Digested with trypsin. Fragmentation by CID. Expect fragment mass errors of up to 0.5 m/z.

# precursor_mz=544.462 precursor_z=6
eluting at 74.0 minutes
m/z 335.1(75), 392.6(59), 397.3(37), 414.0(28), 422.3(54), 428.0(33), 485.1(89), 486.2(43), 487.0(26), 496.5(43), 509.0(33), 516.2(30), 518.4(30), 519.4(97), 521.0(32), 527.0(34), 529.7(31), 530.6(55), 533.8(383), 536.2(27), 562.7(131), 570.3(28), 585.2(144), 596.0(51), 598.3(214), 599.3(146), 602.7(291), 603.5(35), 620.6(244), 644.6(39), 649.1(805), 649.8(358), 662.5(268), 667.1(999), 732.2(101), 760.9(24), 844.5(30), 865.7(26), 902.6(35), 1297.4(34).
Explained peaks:
y16+++ 562.7
y25++ 1297.4
b5 485.1
b6 +L 598.3
b7++ +A 335.1
b15++ 732.2
b4-NH3 397.3
Shortlist:
1. KVADALAN(deam)AAGHLDDLPGALSALSDLHAHKLR	less likely, 30%
2. other	more likely than not, 70%
Neutral mass: 3260.728 Da